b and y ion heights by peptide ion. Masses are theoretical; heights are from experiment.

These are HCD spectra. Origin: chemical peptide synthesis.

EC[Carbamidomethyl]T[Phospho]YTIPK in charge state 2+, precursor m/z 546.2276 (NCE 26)
m/z: 802.375; Int: 4 (y6)
m/z: 735.206; Int: 1 (b5)
m/z: 621.361; Int: 13 (y5)
m/z: 481.706; Int: 5 (y7^2)
m/z: 471.095; Int: 2 (b3)
m/z: 458.297; Int: 17 (y4)
m/z: 357.250; Int: 12 (y3)
m/z: 290.081; Int: 5 (b2)
m/z: 244.166; Int: 100 (y2)
m/z: 147.113; Int: 9 (y1)

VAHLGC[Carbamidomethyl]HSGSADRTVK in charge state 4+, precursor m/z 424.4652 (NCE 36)
m/z: 1057.538; Int: 11 (y10)
m/z: 920.480; Int: 100 (y9)
m/z: 833.448; Int: 84 (y8)
m/z: 776.426; Int: 37 (y7)
m/z: 775.367; Int: 10 (b7)
m/z: 694.341; Int: 24 (y13^2)
m/z: 689.394; Int: 44 (y6)
m/z: 638.308; Int: 37 (b6)
m/z: 637.799; Int: 34 (y12^2)
m/z: 618.357; Int: 31 (y5)
m/z: 609.288; Int: 11 (y11^2)
m/z: 539.248; Int: 13 (b11^2)
m/z: 529.273; Int: 44 (y10^2)
m/z: 508.916; Int: 7 (y14^3)
m/z: 503.330; Int: 48 (y4)
m/z: 483.893; Int: 3 (b14^3)
m/z: 478.277; Int: 7 (b5)
m/z: 463.230; Int: 13 (y13^3)
m/z: 460.743; Int: 39 (y9^2)
m/z: 460.214; Int: 19 (b9^2)
m/z: 425.535; Int: 13 (y12^3)
m/z: 421.256; Int: 7 (b4)
m/z: 417.227; Int: 25 (y8^2)
m/z: 388.717; Int: 15 (y7^2)
m/z: 388.187; Int: 7 (b7^2)
m/z: 353.184; Int: 10 (y10^3)
m/z: 347.229; Int: 7 (y3)
m/z: 345.201; Int: 7 (y6^2)
m/z: 308.172; Int: 88 (b3)
m/z: 252.169; Int: 14 (y4^2)
m/z: 246.181; Int: 9 (y2)
m/z: 171.113; Int: 31 (b2)
m/z: 147.113; Int: 57 (y1)

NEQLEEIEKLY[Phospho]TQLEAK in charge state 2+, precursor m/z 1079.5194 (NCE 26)
m/z: 1469.656; Int: 20 (b11)
m/z: 1302.634; Int: 62 (y10)
m/z: 1226.626; Int: 15 (b10)
m/z: 1173.592; Int: 44 (y9)
m/z: 1045.497; Int: 100 (y8)
m/z: 1006.467; Int: 17 (b16^2)
m/z: 970.948; Int: 19 (b15^2)
m/z: 957.977; Int: 22 (y15^2)
m/z: 932.412; Int: 46 (y7)
m/z: 906.427; Int: 17 (b14^2)
m/z: 893.947; Int: 17 (y14^2)
m/z: 856.405; Int: 14 (b7)
m/z: 837.405; Int: 19 (y13^2)
m/z: 743.321; Int: 48 (b6)
m/z: 689.383; Int: 19 (y6)
m/z: 485.235; Int: 15 (b4)
m/z: 460.277; Int: 15 (y4)
m/z: 372.151; Int: 34 (b3)
m/z: 347.193; Int: 47 (y3)
m/z: 218.150; Int: 77 (y2)
m/z: 147.113; Int: 13 (y1)

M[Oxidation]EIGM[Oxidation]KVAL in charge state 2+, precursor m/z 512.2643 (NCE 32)
m/z: 892.427; Int: 18 (b8)
m/z: 876.486; Int: 11 (y8)
m/z: 821.390; Int: 24 (b7)
m/z: 747.443; Int: 38 (y7)
m/z: 722.321; Int: 21 (b6)
m/z: 634.359; Int: 76 (y6)
m/z: 594.226; Int: 12 (b5)
m/z: 446.717; Int: 9 (b8^2)
m/z: 430.302; Int: 24 (y4)
m/z: 411.198; Int: 12 (b7^2)
m/z: 390.169; Int: 87 (b3)
m/z: 361.664; Int: 8 (b6^2)
m/z: 277.085; Int: 100 (b2)
m/z: 203.139; Int: 83 (y2)
m/z: 132.102; Int: 68 (y1)

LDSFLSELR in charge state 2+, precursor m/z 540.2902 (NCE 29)
m/z: 966.489; Int: 47 (y8)
m/z: 851.462; Int: 100 (y7)
m/z: 764.430; Int: 28 (y6)
m/z: 617.362; Int: 78 (y5)
m/z: 504.278; Int: 70 (y4)
m/z: 463.219; Int: 8 (b4)
m/z: 382.719; Int: 2 (y6^2)
m/z: 316.150; Int: 15 (b3)
m/z: 288.203; Int: 15 (y2)
m/z: 229.118; Int: 43 (b2)
m/z: 175.119; Int: 7 (y1)

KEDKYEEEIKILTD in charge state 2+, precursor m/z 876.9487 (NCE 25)
m/z: 1405.721; Int: 4 (b11)
m/z: 1380.726; Int: 2 (y11)
m/z: 1292.637; Int: 7 (b10)
m/z: 1252.631; Int: 5 (y10)
m/z: 1164.542; Int: 22 (b9)
m/z: 1089.567; Int: 5 (y9)
m/z: 1051.458; Int: 9 (b8)
m/z: 960.525; Int: 3 (y8)
m/z: 922.415; Int: 4 (b7)
m/z: 831.482; Int: 3 (y7)
m/z: 812.901; Int: 10 (y13^2)
m/z: 810.430; Int: 66 (b13^2)
m/z: 793.373; Int: 7 (b6)
m/z: 759.906; Int: 100 (b12^2)
m/z: 748.380; Int: 5 (y12^2)
m/z: 703.364; Int: 68 (b11^2)
m/z: 702.440; Int: 5 (y6)
m/z: 664.330; Int: 5 (b5)
m/z: 646.822; Int: 24 (b10^2)
m/z: 589.356; Int: 11 (y5)
m/z: 582.775; Int: 4 (b9^2)
m/z: 501.267; Int: 11 (b4)
m/z: 461.261; Int: 6 (y4)
m/z: 373.172; Int: 10 (b3)
m/z: 348.177; Int: 9 (y3)
m/z: 258.145; Int: 3 (b2)
m/z: 235.092; Int: 11 (y2)

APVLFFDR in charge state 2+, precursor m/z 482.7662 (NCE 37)
m/z: 893.488; Int: 6 (y7)
m/z: 796.435; Int: 52 (y6)
m/z: 697.367; Int: 100 (y5)
m/z: 584.283; Int: 62 (y4)
m/z: 447.248; Int: 2 (y7^2)
m/z: 437.214; Int: 18 (y3)
m/z: 381.250; Int: 3 (b4)
m/z: 290.146; Int: 6 (y2)
m/z: 268.166; Int: 17 (b3)
m/z: 175.119; Int: 55 (y1)
m/z: 169.097; Int: 62 (b2)